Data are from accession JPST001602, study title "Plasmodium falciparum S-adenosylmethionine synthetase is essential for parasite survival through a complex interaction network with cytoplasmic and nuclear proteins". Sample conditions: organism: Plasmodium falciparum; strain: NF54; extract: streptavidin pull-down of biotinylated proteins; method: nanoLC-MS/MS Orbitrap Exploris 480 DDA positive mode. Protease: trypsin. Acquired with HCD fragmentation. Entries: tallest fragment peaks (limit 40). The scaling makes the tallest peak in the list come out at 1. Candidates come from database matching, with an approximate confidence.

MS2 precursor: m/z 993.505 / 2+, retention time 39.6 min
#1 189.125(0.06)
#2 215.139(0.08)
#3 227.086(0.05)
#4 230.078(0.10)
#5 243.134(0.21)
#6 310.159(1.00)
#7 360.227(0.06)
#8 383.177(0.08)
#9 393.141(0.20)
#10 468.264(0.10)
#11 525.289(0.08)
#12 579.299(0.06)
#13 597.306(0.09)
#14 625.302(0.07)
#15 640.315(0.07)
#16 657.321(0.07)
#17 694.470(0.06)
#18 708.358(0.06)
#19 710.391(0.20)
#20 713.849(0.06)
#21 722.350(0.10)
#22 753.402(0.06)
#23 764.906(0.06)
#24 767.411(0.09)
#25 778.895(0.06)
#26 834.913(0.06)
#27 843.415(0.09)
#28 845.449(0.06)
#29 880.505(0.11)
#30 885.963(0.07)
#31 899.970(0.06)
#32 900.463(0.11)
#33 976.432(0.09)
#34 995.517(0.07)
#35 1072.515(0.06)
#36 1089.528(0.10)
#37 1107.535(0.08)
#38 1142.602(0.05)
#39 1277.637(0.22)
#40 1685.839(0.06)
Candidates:
1. NDYFYQLNNDILLNVK (weak)
Neutral mass: 1984.995 Da
Matched peaks:
#1 189.125(0.06) none
#2 215.139(0.08) none
#3 227.086(0.05) none
#4 230.078(0.10) b2
#5 243.134(0.21) none
#6 310.159(1.00) none
#7 360.227(0.06) y3
#8 383.177(0.08) none
#9 393.141(0.20) b3
#10 468.264(0.10) none
#11 525.289(0.08) none
#12 579.299(0.06) none
#13 597.306(0.09) none
#14 625.302(0.07) none
#15 640.315(0.07) none
#16 657.321(0.07) none
#17 694.470(0.06) none
#18 708.358(0.06) none
#19 710.391(0.20) none
#20 713.849(0.06) none
#21 722.350(0.10) none
#22 753.402(0.06) none
#23 764.906(0.06) none
#24 767.411(0.09) none
#25 778.895(0.06) none
#26 834.913(0.06) none
#27 843.415(0.09) none
#28 845.449(0.06) none
#29 880.505(0.11) none
#30 885.963(0.07) none
#31 899.970(0.06) none
#32 900.463(0.11) none
#33 976.432(0.09) none
#34 995.517(0.07) none
#35 1072.515(0.06) none
#36 1089.528(0.10) none
#37 1107.535(0.08) none
#38 1142.602(0.05) none
#39 1277.637(0.22) none
#40 1685.839(0.06) none